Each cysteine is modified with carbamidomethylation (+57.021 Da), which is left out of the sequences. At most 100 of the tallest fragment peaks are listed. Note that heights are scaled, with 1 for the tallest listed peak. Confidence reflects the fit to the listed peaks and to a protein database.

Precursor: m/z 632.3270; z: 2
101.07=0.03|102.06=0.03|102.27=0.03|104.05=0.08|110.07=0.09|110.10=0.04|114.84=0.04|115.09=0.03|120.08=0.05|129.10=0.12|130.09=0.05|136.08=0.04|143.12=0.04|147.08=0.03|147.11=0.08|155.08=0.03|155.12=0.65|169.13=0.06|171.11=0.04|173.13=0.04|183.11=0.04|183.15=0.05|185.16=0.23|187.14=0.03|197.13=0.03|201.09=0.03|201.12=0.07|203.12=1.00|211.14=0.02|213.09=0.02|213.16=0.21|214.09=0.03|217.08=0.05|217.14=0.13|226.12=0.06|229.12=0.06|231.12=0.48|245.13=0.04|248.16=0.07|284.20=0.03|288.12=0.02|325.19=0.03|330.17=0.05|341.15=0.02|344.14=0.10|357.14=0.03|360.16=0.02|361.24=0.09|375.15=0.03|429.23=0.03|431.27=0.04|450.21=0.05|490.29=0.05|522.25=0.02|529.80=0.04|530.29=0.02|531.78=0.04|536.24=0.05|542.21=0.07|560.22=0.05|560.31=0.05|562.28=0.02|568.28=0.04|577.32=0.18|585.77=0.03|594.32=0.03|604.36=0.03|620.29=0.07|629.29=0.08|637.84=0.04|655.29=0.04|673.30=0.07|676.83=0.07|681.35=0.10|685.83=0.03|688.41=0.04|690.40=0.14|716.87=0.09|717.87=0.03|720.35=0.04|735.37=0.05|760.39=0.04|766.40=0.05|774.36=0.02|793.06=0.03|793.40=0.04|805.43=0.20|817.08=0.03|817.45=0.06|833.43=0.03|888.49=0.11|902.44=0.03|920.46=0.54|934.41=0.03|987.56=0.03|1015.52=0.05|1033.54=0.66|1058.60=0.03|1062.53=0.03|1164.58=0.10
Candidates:
1. VMIDDISELTK [99%]
PTMs: none
Theoretical neutral mass: 1262.6428 Da
Precursor error: -2.7 ppm
Share of listed intensity explained: 53%
Bonds covered: 10 of 10
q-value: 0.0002
Protein match: Protein bassoon (BSN, Q9UPA5)
Residues: 3232-3242
Residues the ladder does not order: none
Peaks accounted for: 147.11 y1 | 248.16 y2 | 361.24 y3 | 490.29 y4 | 577.32 y5 | 690.40 y6 | 805.43 y7 | 920.46 y8 | 1033.54 y9 | 1164.58 y10 | 231.12 b2 | 129.10 y1-H2O | 130.09 y1-NH3 | 203.12 a2 | 173.13 internal IS-CO | 183.11 internal IS-H2O | 201.12 internal IS | 217.08 internal SE | 217.14 internal MI-CO | 229.12 internal ID | 245.13 internal MI | 330.17 internal ISE | 344.14 internal IDD | 360.16 internal MID | 102.06 E immonium | 104.05 M immonium

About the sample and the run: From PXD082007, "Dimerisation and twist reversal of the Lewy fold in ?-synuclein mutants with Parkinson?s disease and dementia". The sample is from Homo sapiens. Sample conditions: material: brain; extract: sarkosyl-insoluble fraction; method: label-free LC-MS/MS, Q Exactive Plus. Protease for the digest: trypsin. Fragmentation used: HCD.